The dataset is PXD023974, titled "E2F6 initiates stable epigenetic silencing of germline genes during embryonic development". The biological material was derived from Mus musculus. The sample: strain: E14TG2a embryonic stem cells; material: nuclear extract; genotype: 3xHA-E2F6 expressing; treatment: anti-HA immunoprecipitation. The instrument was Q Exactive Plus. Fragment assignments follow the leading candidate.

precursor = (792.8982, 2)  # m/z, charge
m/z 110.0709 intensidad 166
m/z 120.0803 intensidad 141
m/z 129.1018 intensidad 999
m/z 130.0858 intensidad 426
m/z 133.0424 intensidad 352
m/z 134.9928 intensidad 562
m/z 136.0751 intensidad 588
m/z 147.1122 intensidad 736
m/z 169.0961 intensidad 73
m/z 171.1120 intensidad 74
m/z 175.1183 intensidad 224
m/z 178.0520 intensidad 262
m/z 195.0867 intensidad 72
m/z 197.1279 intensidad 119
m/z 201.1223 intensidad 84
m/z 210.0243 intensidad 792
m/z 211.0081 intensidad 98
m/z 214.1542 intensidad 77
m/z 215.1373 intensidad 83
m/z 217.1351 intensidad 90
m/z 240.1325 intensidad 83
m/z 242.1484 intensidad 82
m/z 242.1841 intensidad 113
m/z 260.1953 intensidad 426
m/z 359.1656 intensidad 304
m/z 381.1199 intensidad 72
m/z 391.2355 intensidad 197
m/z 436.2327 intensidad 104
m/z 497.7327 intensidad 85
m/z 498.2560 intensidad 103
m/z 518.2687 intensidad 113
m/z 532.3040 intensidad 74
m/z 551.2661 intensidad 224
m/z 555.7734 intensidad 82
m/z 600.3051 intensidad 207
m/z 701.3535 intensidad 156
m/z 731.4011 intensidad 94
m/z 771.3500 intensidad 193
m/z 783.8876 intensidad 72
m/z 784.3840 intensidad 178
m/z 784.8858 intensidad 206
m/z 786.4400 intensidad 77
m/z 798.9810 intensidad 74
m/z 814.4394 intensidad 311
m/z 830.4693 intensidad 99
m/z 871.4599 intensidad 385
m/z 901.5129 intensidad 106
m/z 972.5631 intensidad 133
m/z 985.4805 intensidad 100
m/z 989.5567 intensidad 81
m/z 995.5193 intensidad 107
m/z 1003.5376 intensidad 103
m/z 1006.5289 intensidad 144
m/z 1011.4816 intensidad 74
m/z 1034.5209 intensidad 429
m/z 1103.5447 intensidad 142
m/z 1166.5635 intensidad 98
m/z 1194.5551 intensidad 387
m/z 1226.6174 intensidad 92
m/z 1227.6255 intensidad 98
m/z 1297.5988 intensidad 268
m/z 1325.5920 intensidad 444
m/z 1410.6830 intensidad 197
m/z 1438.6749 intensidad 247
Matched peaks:
y1: 147.11
y2: 260.20
y3: 391.24
y4: 551.27
y6: 771.35
y8: 985.48
y10: 1226.62
b3: 359.17
b5: 600.31
b6: 701.35
b7: 814.44
b8: 871.46
b8++: 436.23
b9: 1034.52
b10: 1194.56
b11: 1325.59
b12: 1438.67
y1-H2O: 129.10
y1-NH3: 130.09
y2-H2O: 242.18
a7: 786.44
a9: 1006.53
a10: 1166.56
a11: 1297.60
a12: 1410.68
prec-H2O++: 783.89
prec-NH3++: 784.38
internal LG: 171.11
internal TL-H2O: 197.13
internal LQ-CO: 214.15
internal TL: 215.14
internal LQ: 242.15
internal GYC[+57.0215]: 381.12
Imm-C(cam): 133.04
Imm-Y: 136.08
prec-NH3++ 13C: 784.89
y10 13C: 1227.63
Proposed peptide: RSDLQTLGYC[+57.0215]MLK (prob. 0.99)
Calculated mass: 1583.7800 Da
Precursor mass error: +1.2 ppm
Intensity explained: 69%
From protein: Serine/threonine-protein kinase VRK3 (Vrk3, Q8K3G5)
Position in protein: 349-361